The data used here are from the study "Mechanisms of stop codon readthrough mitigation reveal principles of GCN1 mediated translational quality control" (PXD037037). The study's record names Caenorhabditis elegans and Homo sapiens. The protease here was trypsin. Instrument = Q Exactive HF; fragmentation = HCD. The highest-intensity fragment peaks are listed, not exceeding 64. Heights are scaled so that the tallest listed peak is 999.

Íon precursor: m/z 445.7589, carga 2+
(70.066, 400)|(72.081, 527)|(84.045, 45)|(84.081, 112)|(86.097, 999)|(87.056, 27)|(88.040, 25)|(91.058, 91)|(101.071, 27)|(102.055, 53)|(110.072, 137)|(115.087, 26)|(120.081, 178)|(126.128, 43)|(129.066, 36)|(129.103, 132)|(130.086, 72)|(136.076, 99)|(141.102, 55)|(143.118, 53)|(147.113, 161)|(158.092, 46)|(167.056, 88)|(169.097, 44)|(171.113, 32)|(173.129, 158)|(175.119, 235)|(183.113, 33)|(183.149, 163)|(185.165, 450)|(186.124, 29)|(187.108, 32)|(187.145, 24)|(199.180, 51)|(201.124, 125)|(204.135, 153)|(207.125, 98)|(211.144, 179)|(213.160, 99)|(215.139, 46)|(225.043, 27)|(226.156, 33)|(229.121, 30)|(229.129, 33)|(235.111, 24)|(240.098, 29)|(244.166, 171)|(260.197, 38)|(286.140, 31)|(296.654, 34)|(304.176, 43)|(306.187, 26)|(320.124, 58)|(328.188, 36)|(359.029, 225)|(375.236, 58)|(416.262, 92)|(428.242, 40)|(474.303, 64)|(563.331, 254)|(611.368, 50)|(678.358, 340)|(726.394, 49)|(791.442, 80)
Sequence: VLDFGLAR, probability 95%
Modifications: none | Calculated monoisotopic mass: 889.5022 Da | Explained intensity: 51%
Peak assignments: 72.081 imm(V); 86.097 imm(L/I); 88.040 imm(D); 120.081 imm(F); 143.118 int GL-CO; 158.092 y1-NH3; 171.113 int GL; 175.119 y1; 185.165 a2; 201.124 int LD-CO; 213.160 b2; 229.121 int LD; 229.129 y2-NH3; 320.124 int DFG; 328.188 b3; 416.262 y4; 563.331 y5; 678.358 y6; 791.442 y7